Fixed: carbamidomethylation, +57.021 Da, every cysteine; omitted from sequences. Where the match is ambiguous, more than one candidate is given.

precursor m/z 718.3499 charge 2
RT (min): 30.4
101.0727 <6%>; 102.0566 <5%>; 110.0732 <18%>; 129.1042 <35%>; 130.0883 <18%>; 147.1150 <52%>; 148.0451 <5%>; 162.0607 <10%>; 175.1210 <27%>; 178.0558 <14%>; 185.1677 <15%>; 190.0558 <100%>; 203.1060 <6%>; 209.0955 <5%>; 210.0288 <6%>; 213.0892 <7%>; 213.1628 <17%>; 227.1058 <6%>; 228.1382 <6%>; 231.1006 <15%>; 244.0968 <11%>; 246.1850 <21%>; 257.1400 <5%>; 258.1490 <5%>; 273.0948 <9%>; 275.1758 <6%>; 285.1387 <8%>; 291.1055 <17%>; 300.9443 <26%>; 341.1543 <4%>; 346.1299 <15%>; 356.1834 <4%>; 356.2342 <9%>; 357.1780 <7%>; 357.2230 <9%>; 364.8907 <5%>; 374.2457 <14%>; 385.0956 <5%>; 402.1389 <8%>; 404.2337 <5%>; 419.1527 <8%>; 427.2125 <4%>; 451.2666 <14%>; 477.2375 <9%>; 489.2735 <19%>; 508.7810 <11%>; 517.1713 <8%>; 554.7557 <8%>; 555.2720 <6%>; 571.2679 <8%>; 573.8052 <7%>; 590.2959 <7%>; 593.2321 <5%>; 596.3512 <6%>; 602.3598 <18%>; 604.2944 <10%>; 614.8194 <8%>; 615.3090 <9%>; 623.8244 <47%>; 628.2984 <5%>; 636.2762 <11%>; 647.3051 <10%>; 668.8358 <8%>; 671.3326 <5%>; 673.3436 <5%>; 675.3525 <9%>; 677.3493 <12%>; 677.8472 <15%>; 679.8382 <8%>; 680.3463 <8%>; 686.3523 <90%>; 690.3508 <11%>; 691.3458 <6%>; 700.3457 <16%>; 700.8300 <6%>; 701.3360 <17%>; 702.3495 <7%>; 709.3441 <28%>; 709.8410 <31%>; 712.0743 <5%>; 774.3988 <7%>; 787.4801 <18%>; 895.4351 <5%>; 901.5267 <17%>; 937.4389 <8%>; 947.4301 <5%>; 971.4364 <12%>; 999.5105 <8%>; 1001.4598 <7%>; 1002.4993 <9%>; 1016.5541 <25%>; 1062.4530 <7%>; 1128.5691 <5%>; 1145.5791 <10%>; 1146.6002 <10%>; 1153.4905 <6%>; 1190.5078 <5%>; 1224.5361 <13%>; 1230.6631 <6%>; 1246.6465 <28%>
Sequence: (ac)-M(ox)TEDNGKLDQVK, high, 99%
Modifications: acetylation on the N-terminus and oxidation on M1
Molecular formula: C58H98N16O24S
Monoisotopic mass: 1434.6661 Da
Matched intensity: 59%
Cleavages seen: 10 of 11
Protein's organism: Carnobacterium divergens
Stretches of unproven order: G6-K7
Matched peaks:
- immonium Q, 101.0727
- immonium E, 102.0566
- y1-H2O, 129.1042
- y1-NH3, 130.0883
- y1, 147.1150
- a1, 162.0607
- b1, 190.0558
- TE-CO internal, 203.1060
- TE-H2O internal, 213.0892
- b2-CH4SO, 227.1058
- QV internal, 228.1382
- TE internal, 231.1006
- DQ internal, 244.0968
- y2, 246.1850
- b2-H2O, 273.0948
- b2, 291.1055
- TED internal, 346.1299
- y3-H2O, 356.2342
- y3-NH3, 357.2230
- y3, 374.2457
- b3-H2O, 402.1389
- y8^2, 451.2666
- y4, 489.2735
- y9^2, 508.7810
- b4-H2O, 517.1713
- y5, 602.3598
- y11-H2O^2, 614.8194
- y11-NH3^2, 615.3090
- y11^2, 623.8244
- p-CH4SO^2, 686.3523
- p-H2O^2, 709.3441
- p-NH3^2, 709.8410
- y7, 787.4801
- y8, 901.5267
- b8, 947.4301
- y9, 1016.5541
- b9, 1062.4530
- y10-NH3, 1128.5691
- b10, 1190.5078
- y11, 1246.6465

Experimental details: The sample: material: bacterial cells; medium: meat simulation medium; time: exponential growth phase. enzyme=trypsin. For these measurements the instrument was Q Exactive HF-X and fragmentation was done by HCD.